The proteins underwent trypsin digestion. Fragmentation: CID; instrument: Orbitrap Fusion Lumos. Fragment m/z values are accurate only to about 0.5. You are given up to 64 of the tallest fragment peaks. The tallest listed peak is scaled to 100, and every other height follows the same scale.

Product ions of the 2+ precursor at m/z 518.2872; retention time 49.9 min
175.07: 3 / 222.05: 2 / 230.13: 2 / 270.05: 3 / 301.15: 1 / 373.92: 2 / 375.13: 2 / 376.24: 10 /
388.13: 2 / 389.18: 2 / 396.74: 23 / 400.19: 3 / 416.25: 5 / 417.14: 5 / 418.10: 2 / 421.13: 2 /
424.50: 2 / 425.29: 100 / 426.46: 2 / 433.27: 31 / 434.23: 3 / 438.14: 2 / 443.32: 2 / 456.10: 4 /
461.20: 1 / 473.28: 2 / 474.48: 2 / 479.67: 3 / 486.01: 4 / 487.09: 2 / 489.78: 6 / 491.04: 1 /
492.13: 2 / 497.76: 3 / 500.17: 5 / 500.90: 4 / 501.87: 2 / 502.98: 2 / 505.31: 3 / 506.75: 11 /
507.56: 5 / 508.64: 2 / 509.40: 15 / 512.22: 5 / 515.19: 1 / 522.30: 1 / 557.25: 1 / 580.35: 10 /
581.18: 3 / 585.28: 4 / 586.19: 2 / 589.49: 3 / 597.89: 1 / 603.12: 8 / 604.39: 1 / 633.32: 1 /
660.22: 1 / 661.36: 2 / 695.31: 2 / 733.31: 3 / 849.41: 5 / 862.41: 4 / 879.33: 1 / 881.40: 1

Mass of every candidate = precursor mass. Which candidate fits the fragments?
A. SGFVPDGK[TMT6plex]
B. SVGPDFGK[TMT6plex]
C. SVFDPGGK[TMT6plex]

Answer: B
Matched ions (b and y): 5 for A, 11 for B and 7 for C.

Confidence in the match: almost certain, 99%
Labelled peaks:
425.29 → y6^2
433.27 → y2
396.74 → y5^2
509.40 → prec-18^2
376.24 → y1
580.35 → y3
603.12 → b6
849.41 → y6
456.10 → b5
585.28 → b6-18
581.18 → y3 13C
434.23 → y2 13C
438.14 → b5-18
695.31 → y4